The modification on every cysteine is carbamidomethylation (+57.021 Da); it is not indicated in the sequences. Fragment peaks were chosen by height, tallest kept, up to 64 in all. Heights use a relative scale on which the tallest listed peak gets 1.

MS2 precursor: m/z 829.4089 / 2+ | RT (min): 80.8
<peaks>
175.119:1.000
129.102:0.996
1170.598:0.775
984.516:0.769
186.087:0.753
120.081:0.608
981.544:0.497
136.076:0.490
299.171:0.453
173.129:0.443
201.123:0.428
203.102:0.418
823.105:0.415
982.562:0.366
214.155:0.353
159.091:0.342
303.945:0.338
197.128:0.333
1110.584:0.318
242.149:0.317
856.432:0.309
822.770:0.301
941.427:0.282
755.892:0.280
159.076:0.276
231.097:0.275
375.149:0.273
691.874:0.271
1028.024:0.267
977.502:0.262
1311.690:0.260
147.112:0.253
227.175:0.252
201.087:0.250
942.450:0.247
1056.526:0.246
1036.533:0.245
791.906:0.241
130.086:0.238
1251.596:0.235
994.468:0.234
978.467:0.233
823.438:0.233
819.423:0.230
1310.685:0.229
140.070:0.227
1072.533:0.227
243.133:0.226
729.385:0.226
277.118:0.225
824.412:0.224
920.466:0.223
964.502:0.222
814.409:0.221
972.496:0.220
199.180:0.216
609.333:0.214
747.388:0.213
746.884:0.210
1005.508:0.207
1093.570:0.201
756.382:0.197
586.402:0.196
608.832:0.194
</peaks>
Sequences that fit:
* SADTLWGIQKELQF plus a sodium ion in place of a proton (+21.982 Da), site not determined	high, 90%
Protein: L-lactate dehydrogenase A chain (Ldha, P06151)
Species: Mus musculus
Observed mass: 1656.803 Da
Fragment annotation: imm(F) = 120.081 | b2 = 159.076 | imm(W) = 159.091 | y2-NH3 = 277.118 | b4 = 375.149 | b13++ = 746.884 | b13++ isotope = 747.388 | y6 = 814.409 | b9 = 972.496 | y8 = 984.516 | y9 = 1170.598 | b11 = 1251.596

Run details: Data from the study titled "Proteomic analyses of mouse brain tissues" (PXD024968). The sample derives from Mus musculus. The study examines brain proteome changes in a creatine transporter (Slc6a8) knockout mouse model of creatine transporter deficiency and the effect of intranasal dodecyl creatine ester treatment. Label-free proteomics was done on cortex, hippocampus, cerebellum, brain stem and muscle from wild-type, vehicle-treated knockout and treated knockout mice (8 per group). This run set holds vehicle-treated knockout and wild-type mice. Enzymatic digestion was performed using trypsin. Fragment spectra were generated by HCD and measured on Q Exactive HF.